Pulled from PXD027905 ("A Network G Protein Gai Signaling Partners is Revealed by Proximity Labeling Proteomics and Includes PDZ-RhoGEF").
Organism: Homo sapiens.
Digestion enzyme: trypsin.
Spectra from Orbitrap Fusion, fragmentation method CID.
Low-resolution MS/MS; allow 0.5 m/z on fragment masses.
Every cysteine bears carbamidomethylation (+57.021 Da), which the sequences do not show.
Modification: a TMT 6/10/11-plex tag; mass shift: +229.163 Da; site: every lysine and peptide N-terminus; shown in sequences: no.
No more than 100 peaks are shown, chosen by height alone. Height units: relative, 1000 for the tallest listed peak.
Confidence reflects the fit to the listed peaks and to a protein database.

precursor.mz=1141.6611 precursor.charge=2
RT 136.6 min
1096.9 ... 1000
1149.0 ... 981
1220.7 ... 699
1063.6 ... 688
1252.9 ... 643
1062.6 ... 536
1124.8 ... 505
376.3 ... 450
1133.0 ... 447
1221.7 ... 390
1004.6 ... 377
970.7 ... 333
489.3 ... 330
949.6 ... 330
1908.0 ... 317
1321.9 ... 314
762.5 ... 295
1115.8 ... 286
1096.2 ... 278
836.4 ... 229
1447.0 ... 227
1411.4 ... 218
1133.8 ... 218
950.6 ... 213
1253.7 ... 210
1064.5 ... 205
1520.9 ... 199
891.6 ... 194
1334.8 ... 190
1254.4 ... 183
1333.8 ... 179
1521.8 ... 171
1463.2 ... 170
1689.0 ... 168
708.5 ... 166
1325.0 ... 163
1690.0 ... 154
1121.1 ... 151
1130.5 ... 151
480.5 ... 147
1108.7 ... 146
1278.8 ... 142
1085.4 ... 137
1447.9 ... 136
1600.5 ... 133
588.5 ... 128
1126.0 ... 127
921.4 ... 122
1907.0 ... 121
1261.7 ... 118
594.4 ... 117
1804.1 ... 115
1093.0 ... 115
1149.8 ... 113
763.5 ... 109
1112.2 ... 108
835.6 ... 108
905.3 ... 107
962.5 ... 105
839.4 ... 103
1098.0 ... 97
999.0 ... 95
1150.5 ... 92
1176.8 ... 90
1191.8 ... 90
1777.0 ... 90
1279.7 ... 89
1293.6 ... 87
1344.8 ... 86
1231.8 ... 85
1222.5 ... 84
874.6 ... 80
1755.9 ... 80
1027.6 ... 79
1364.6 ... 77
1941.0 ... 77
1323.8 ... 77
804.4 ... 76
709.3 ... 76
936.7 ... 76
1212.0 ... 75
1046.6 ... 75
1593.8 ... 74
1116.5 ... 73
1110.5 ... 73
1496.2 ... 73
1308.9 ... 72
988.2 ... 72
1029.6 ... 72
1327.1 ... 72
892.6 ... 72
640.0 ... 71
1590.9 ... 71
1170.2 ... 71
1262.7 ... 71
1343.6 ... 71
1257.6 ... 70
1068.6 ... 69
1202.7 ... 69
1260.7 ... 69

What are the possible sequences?
LHNNQLISELESSVIK
Est. probability: 99%

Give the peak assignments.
{"376.3": "y1", "489.3": "y2", "588.5": "y3", "594.4": "b3", "640.0": "b9^2", "708.5": "b4", "762.5": "y5", "763.5": "y5 M+1", "804.4": "b12^2", "836.4": "b5", "874.6": "y6-NH3", "891.6": "y6", "892.6": "y6 M+1", "949.6": "b6", "950.6": "b6 M+1", "970.7": "y15^2", "1004.6": "y7", "1062.6": "b7", "1133.0": "p-H2O^2", "1202.7": "y9-H2O", "1220.7": "y9", "1221.7": "y9 M+1", "1260.7": "b9-H2O", "1261.7": "b9-NH3", "1262.7": "b9-NH3 M+1", "1278.8": "b9", "1279.7": "b9 M+1", "1333.8": "y10", "1447.0": "y11", "1447.9": "y11 M+1", "1520.9": "b11", "1521.8": "b11 M+1", "1590.9": "b12-NH3", "1689.0": "y13", "1690.0": "y13 M+1", "1777.0": "b14-NH3", "1907.0": "b15"}

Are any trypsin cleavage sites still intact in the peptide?
It has none.